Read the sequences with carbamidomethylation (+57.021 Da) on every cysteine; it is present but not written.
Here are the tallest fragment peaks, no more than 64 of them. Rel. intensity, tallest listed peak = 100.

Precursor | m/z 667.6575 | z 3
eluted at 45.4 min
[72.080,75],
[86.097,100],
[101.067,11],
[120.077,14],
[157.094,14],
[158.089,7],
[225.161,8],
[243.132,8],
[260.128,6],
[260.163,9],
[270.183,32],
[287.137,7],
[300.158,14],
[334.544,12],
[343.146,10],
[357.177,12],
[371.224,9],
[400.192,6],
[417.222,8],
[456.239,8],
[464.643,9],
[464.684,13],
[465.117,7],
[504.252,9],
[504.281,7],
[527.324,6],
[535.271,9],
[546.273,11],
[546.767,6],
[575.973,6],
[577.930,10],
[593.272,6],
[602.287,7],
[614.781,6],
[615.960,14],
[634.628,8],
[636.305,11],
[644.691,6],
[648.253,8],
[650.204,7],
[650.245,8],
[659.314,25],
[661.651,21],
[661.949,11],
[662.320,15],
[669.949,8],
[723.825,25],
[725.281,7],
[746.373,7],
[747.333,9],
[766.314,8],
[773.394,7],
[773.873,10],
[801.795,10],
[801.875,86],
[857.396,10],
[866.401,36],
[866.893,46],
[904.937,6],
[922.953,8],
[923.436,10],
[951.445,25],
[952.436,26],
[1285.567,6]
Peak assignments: V immonium (72.080), L/I immonium (86.097), y1-NH3 (158.089), internal LE (243.132), b3 (270.183), internal GLEG (357.177), y4-NH3 (400.192), y4 (417.222), b5 (456.239), y5 (504.252), b10(2+) (535.271), y16(3+) (577.930), y11(2+) (602.287), y12(2+) (659.314), parent-H2O(3+) (661.651), y13(2+) (723.825), y7 (746.373), y15(2+) (801.875), y16-H2O(2+) (857.396), y16(2+) (866.401), b18-H2O(2+) (904.937), y17(2+) (922.953), y18(2+) (951.445)
Matches:
1) VGLEGVENDRADELSGGQR [very strong]
Formula: C80H133N27O33 | Error: -2.6 ppm | Share of listed intensity explained: 56% | Cleavages seen: 12 of 18 | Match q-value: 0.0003 | Stretches of unproven order: D9-R10, A11-D12, E13-L14, G16-R19

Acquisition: Organism(s): Haloferax mediterranei ATCC 33500. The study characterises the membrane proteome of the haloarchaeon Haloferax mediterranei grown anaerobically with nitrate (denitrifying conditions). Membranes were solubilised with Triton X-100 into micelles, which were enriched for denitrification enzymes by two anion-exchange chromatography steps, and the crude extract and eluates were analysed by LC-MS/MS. Sample details: strain: R-4 (ATCC 33500); material: membrane fraction (detergent micelles); genotype: wild type; treatment: anaerobic with 50 mM nitrate (denitrifying); time: 6 days anaerobic incubation; medium: 20% salt water with 0.5% yeast extract; extract: Triton X-100 solubilised membrane proteins; method: reversed-phase peptide LC, positive ESI QTOF, Auto MS/MS. Protease used: trypsin. MS/MS fragmentation: CID.